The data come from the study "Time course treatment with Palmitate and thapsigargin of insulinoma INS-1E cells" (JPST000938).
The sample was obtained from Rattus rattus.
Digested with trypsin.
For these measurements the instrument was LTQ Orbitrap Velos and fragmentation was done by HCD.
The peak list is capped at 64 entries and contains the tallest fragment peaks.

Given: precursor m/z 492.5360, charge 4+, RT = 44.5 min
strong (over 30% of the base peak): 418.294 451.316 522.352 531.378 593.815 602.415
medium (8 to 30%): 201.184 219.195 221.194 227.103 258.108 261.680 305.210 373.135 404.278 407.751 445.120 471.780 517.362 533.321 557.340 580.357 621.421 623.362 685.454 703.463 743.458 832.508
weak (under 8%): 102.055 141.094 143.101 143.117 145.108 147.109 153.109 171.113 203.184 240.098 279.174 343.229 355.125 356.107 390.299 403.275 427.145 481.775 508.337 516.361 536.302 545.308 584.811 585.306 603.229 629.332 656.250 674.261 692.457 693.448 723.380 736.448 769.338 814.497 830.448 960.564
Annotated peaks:
451.316	y1+ +K[iTRAQ8plex]
522.352	y2+ +A
261.680	y2++
621.421	y3+ +V
692.457	y4+ +A
418.294	b1+ +[iTRAQ8plex]-L
531.378	b2+ +L
602.415	b3+ +A
703.463	b4+ +T
832.508	b5+ +E
960.564	b6+ +Q
685.454	b4-H2O+
814.497	b5-H2O+
390.299	a1+
143.117	internal-AV-CO
171.113	internal-AV
240.098	internal-EQ-H2O
258.108	internal-EQ
355.125	internal-QED-H2O
373.135	internal-QED
102.055	Imm-E
305.210	whole tag
Suggested sequence: [iTRAQ8plex]-LLATEQEDAAVAK[iTRAQ8plex]
Match confidence: 99%
Alternative assignments: -
Modified residues: an iTRAQ 8-plex tag on the N-terminus and an iTRAQ 8-plex tag on K13; Elemental formula: C72[13C]14H147N21[15N]2O28; Theoretical neutral mass: 1966.1196 Da; Error: -2.4 ppm; Explained intensity: 57%; Residues the ladder does not order: E7-A9